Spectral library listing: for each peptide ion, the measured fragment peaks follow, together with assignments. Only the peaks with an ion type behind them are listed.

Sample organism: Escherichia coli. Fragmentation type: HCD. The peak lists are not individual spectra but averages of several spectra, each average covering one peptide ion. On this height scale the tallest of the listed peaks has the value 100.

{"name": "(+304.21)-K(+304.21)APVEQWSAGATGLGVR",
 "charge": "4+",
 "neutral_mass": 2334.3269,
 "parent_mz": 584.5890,
 "peaks": [[101.07,17,"immonium Q"],[102.06,17,"immonium E"],[129.07,12,"int AG"],[129.10,6,"int GV-CO"],[131.08,10,"int SA-CO"],[143.12,6,"int GL-CO"],[157.10,7,"int GV"],[158.09,8,"y1-NH3"],[159.08,10,"int SA"],[159.09,100,"immonium W"],[169.13,11,"int PV-CO"],[171.11,4,"int GL"],[175.12,23,"y1"],[197.13,9,"int PV"],[216.10,5,"int SAG"],[228.14,3,"int GLG"],[229.12,3,"int VE"],[270.19,3,"int LGV"],[305.21,14,"cleaved tag"],[314.19,6,"y3-NH3"],[326.17,6,"int PVE"],[331.21,16,"y3"],[356.71,4,"y8-H2O 2+"],[369.26,33,"b1 2+"],[404.78,70,"b2 2+"],[444.30,8,"y4"],[453.30,7,"b3 2+"],[454.23,5,"int PVEQ"],[501.32,28,"y5"],[502.84,32,"b4 2+"],[567.36,40,"b5 2+"],[602.37,24,"y6"],[631.39,56,"b6 2+"],[673.40,10,"y7"],[712.42,6,"y8-H2O"],[713.41,3,"y8-NH3"],[724.43,4,"b7 2+"],[730.43,51,"y8"],[737.52,10,"b1"],[758.94,7,"b8-H2O 2+"],[759.44,7,"b8-NH3 2+"],[767.95,4,"b8 2+"],[783.45,5,"y9-H2O"],[801.46,32,"y9"],[808.57,6,"b2"],[831.98,4,"b10 2+"],[870.49,4,"y10-H2O"],[888.50,23,"y10"],[1074.58,4,"y11"],[1133.71,4,"b5"]]}
Probability: 99%

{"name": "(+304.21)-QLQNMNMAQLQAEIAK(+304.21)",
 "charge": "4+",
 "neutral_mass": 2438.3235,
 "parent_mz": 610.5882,
 "peaks": [[101.07,40,"immonium Q"],[102.06,19,"immonium E"],[104.05,46,"immonium M"],[305.21,32,"cleaved tag"],[433.27,47,"b1"],[451.32,100,"y1"],[522.36,47,"y2"],[546.36,15,"b2"],[635.44,12,"y3"],[646.42,12,"a3"],[674.42,12,"b3"],[788.46,13,"b4"],[919.50,7,"b5"],[1033.54,9,"b6"]]}
Probability: 99%

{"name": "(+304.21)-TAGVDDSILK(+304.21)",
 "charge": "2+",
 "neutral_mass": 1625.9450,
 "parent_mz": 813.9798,
 "peaks": [[305.21,68,"cleaved tag"],[406.26,52,"b1"],[451.32,100,"y1"],[477.30,28,"b2"],[534.32,28,"b3"],[564.40,34,"y2"],[605.40,11,"a4"],[633.39,21,"b4"],[748.42,22,"b5"],[764.52,25,"y4"],[804.97,6,"precursor-H2O 2+"],[805.48,6,"precursor-NH3 2+"],[863.45,39,"b6"],[879.54,7,"y5"],[932.47,6,"b7-H2O"],[950.48,25,"b7"],[994.57,6,"y6"],[1045.55,11,"b8-H2O"],[1063.56,22,"b8"],[1150.67,15,"y8"],[1176.65,20,"b9"],[1221.71,12,"y9"]]}
Probability: 99%

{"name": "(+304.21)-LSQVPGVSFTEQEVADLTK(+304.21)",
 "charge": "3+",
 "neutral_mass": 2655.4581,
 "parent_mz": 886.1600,
 "peaks": [[101.07,11,"immonium Q"],[102.06,6,"immonium E"],[129.10,4,"int GV-CO"],[155.08,15,"int PG"],[157.10,3,"int GV"],[201.12,5,"int EV-CO"],[203.10,6,"int TE-CO"],[207.11,10,"int SF-CO"],[213.09,6,"int TE-H2O"],[221.13,2,"int FT-CO"],[229.12,4,"int EV"],[230.11,6,"int EQ-CO"],[231.10,11,"int TE"],[235.11,6,"int SF"],[240.10,18,"int EQ-H2O"],[249.12,4,"int FT"],[254.15,12,"int VPG"],[258.11,25,"int EQ"],[286.14,5,"int VAD"],[305.21,14,"cleaved tag"],[312.16,3,"int DLT-H2O"],[316.17,3,"int VSF-H2O"],[318.15,12,"int SFT-H2O"],[330.17,3,"int DLT"],[334.18,4,"int VSF"],[336.16,5,"int SFT"],[341.15,3,"int TEQ-H2O"],[341.18,9,"int PGVS"],[357.18,5,"int QEV"],[359.16,8,"int TEQ"],[369.14,5,"int EQE-H2O"],[387.15,4,"int EQE"],[390.30,4,"a1"],[418.29,30,"b1"],[451.32,40,"y1"],[487.32,4,"b2-H2O"],[488.20,4,"int TEQE"],[505.33,10,"b2"],[552.36,41,"y2"],[589.30,3,"int PGVSFT"],[605.39,5,"a3"],[615.38,11,"b3-H2O"],[633.39,48,"b3"],[665.45,19,"y3"],[704.46,14,"a4"],[732.45,100,"b4"],[780.48,20,"y4"],[851.51,27,"y5"],[950.58,11,"y6"],[957.60,4,"a7"],[985.60,20,"b7"],[1054.62,6,"b8-H2O"],[1072.63,8,"b8"],[1079.63,5,"y7"],[1219.70,5,"b9"],[1320.75,3,"b10"],[1449.79,4,"b11"]]}
Probability: 99%

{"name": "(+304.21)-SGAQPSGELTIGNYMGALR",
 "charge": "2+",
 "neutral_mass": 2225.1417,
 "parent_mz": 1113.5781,
 "peaks": [[101.07,4,"immonium Q"],[136.08,5,"immonium Y"],[158.09,3,"y1-NH3"],[175.12,47,"y1"],[288.21,7,"y2"],[305.21,17,"cleaved tag"],[364.25,5,"a1"],[371.16,5,"int PSGE"],[392.24,39,"b1"],[416.27,10,"y4"],[431.26,7,"b2-H2O"],[449.27,28,"b2"],[484.24,3,"int PSGEL"],[492.31,25,"a3"],[520.31,60,"b3"],[547.31,9,"y5"],[620.37,26,"a4"],[630.36,6,"b4-H2O"],[648.37,100,"b4"],[710.38,6,"y6"],[807.39,3,"y7-NH3"],[881.44,26,"y8"],[889.48,2,"b7"],[994.53,11,"y9"],[1018.52,12,"b8"],[1095.57,19,"y10"],[1104.58,11,"precursor-H2O 2+"],[1105.08,20,"precursor-NH3 2+"],[1131.61,5,"b9"],[1208.65,15,"y11"],[1232.65,3,"b10"],[1394.73,10,"y13"],[1481.76,9,"y14"],[1560.80,4,"y15-H2O"],[1561.79,8,"y15-NH3"],[1578.81,98,"y15"],[1689.83,8,"y16-NH3"],[1706.85,13,"y16"],[1777.89,7,"y17"],[1834.93,19,"y18"],[1921.96,62,"b17-NH3"]]}
Probability: 99%

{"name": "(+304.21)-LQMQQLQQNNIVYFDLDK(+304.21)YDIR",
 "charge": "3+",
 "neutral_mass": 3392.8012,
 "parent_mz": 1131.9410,
 "peaks": [[101.07,16,"immonium Q"],[104.05,4,"immonium M"],[136.08,6,"immonium Y"],[158.09,3,"y1-NH3"],[175.12,26,"y1"],[229.10,5,"int NN"],[242.15,6,"int QL"],[243.11,5,"int QN"],[257.13,7,"int QQ"],[260.11,5,"int QM"],[271.18,5,"y2-NH3"],[288.21,100,"y2"],[305.21,16,"cleaved tag"],[342.18,4,"int NNI"],[357.15,5,"int QNN"],[370.21,5,"int QQL"],[388.17,5,"int QMQ"],[390.30,8,"a1"],[403.23,7,"y3"],[418.30,52,"b1"],[499.80,10,"y5 2+"],[518.36,4,"a2"],[546.36,31,"b2"],[566.30,4,"y4"],[613.86,7,"y7 2+"],[649.41,4,"a3"],[677.40,16,"b3"],[711.40,6,"int DK(+304.21)Y"],[805.46,17,"b4"],[826.44,5,"y10 2+"],[998.60,15,"y5"],[1046.60,22,"b6"],[1113.63,4,"y6"],[1174.66,16,"b7"],[1226.72,9,"y7"],[1302.72,5,"b8"],[1341.74,7,"y8"],[1416.76,4,"b9"],[1488.81,11,"y9"],[1530.81,4,"b10"],[1545.31,3,"b20-NH3 2+"],[1651.88,20,"y10"],[1750.94,13,"y11"]]}
Probability: 99%